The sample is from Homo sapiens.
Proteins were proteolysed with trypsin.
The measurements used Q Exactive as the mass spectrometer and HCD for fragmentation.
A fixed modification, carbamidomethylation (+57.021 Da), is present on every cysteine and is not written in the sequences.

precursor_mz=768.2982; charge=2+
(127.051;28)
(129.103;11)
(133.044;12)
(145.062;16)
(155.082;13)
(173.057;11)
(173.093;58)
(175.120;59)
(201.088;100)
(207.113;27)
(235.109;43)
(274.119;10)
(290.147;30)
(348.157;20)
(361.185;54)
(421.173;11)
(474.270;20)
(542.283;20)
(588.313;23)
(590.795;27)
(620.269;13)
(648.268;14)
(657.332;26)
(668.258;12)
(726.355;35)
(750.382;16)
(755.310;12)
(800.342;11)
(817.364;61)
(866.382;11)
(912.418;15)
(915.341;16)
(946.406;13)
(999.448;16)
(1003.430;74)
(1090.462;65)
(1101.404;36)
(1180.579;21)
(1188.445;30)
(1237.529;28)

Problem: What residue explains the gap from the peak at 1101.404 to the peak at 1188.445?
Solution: The distance between the peaks is 87.041, which fits the residue mass of serine (S), 87.032.

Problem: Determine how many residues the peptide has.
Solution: 13 residues long.

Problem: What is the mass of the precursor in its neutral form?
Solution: Taking the proton mass 1.00728 off the m/z and then multiplying by 2 gives 1534.582 Da.

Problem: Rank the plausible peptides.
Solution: AEFSGECS[Phospho]NLADR (0.99)

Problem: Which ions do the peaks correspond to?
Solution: 127.051 (SG-H2O internal), 133.044 (imm. C(cam)), 145.062 (SG internal), 173.093 (a2), 175.120 (y1), 201.088 (b2), 207.113 (FS-CO internal), 235.109 (FS internal), 290.147 (y2), 348.157 (b3), 361.185 (y3), 421.173 (EFSG internal), 474.270 (y4), 588.313 (y5), 657.332 (y6-H3PO4), 668.258 (y11(2+)), 755.310 (y6), 817.364 (y7-H3PO4), 915.341 (y7), 946.406 (y8-H3PO4), 1003.430 (y9-H3PO4), 1090.462 (y10-H3PO4), 1101.404 (y9), 1188.445 (y10), 1237.529 (y11-H3PO4)

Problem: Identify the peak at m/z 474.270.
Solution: The signal at m/z 474.270 is annotated y4: the last 4 residues (LADR), charge 1+.